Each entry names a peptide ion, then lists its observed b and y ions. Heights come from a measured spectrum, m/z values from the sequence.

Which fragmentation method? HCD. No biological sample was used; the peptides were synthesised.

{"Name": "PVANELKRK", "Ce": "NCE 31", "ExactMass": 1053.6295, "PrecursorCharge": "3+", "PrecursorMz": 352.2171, "masses": [147.11, 197.13, 268.17, 272.70, 303.21, 337.22, 382.21, 394.24, 429.76, 431.31, 479.30, 511.25, 544.39, 673.44, 787.48, 858.52], "heights": [9, 15, 7, 27, 28, 5, 11, 30, 100, 47, 69, 5, 32, 20, 33, 15], "ion": ["y(1)", "b(2)", "b(3)", "y(4) 2+", "y(2)", "y(5) 2+", "b(4)", "y(6) 2+", "y(7) 2+", "y(3)", "y(8) 2+", "b(5)", "y(4)", "y(5)", "y(6)", "y(7)"]}

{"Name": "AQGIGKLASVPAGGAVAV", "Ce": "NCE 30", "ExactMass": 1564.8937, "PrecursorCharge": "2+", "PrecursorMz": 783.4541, "masses": [118.09, 189.12, 200.10, 257.12, 288.19, 359.23, 370.21, 427.23, 463.28, 473.27, 511.80, 544.31, 547.32, 555.32, 575.83, 604.34, 639.86, 641.36, 655.40, 668.41, 689.40, 724.91, 739.45, 740.43, 826.48, 925.55, 1022.60, 1093.64, 1150.66, 1196.70, 1207.68, 1278.72, 1366.81, 1377.78], "heights": [4, 23, 36, 35, 10, 1, 14, 5, 4, 4, 6, 1, 10, 8, 10, 48, 40, 77, 1, 13, 5, 1, 22, 9, 11, 100, 4, 8, 4, 5, 6, 25, 4, 3], "ion": ["y(1)", "y(2)", "b(2)", "b(3)", "y(3)", "y(4)", "b(4)", "b(5)", "b(10) 2+", "y(6)", "b(11) 2+", "y(7)", "b(12) 2+", "b(6)", "b(13) 2+", "b(14) 2+", "b(15) 2+", "y(8)", "y(15) 2+", "b(7)", "b(16) 2+", "b(17) 2+", "b(8)", "y(9)", "b(9)", "b(10)", "b(11)", "b(12)", "b(13)", "y(14)", "b(14)", "b(15)", "y(16)", "b(16)"]}

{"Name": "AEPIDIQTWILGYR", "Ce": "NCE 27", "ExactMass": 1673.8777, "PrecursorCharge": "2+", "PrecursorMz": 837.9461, "masses": [175.12, 201.09, 298.14, 338.18, 395.20, 508.29, 526.25, 621.37, 639.33, 737.91, 767.39, 807.45, 908.50, 1036.56, 1149.64, 1264.67, 1377.75, 1474.81], "heights": [3, 6, 5, 2, 11, 9, 3, 7, 5, 100, 1, 9, 15, 23, 9, 22, 3, 7], "ion": ["y(1)", "b(2)", "b(3)", "y(2)", "y(3)", "y(4)", "b(5)", "y(5)", "b(6)", "y(12) 2+", "b(7)", "y(6)", "y(7)", "y(8)", "y(9)", "y(10)", "y(11)", "y(12)"]}

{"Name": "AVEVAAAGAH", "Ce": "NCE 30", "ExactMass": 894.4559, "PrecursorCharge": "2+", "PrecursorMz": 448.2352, "masses": [156.08, 171.11, 227.11, 249.13, 284.14, 300.16, 355.17, 399.22, 426.21, 470.26, 497.25, 596.32, 725.36], "heights": [72, 99, 17, 11, 34, 68, 55, 8, 56, 19, 100, 66, 95], "ion": ["y(1)", "b(2)", "y(2)", "y(6) 2+", "y(3)", "b(3)", "y(4)", "b(4)", "y(5)", "b(5)", "y(6)", "y(7)", "y(8)"]}

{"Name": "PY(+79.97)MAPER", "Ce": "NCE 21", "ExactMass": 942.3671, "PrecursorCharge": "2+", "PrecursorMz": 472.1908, "masses": [175.12, 236.63, 341.09, 401.21, 472.25, 543.17, 603.29, 769.26, 846.32], "heights": [22, 3, 20, 16, 100, 21, 28, 16, 21], "ion": ["y(1)", "y(4) 2+", "b(2)", "y(3)", "y(4)", "b(4)", "y(5)", "b(6)", "y(6)"]}

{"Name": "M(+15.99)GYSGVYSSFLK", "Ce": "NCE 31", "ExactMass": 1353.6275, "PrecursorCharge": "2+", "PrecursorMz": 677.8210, "masses": [147.11, 205.06, 260.20, 368.13, 407.27, 455.16, 494.30, 512.18, 575.79, 581.33, 611.25, 744.39, 774.31, 843.46, 900.48, 987.51, 1150.58, 1207.60], "heights": [17, 71, 15, 91, 12, 10, 13, 3, 1, 28, 5, 57, 1, 12, 51, 100, 18, 18], "ion": ["y(1)", "b(2)", "y(2)", "b(3)", "y(3)", "b(4)", "y(4)", "b(5)", "y(10) 2+", "y(5)", "b(6)", "y(6)", "b(7)", "y(7)", "y(8)", "y(9)", "y(10)", "y(11)"]}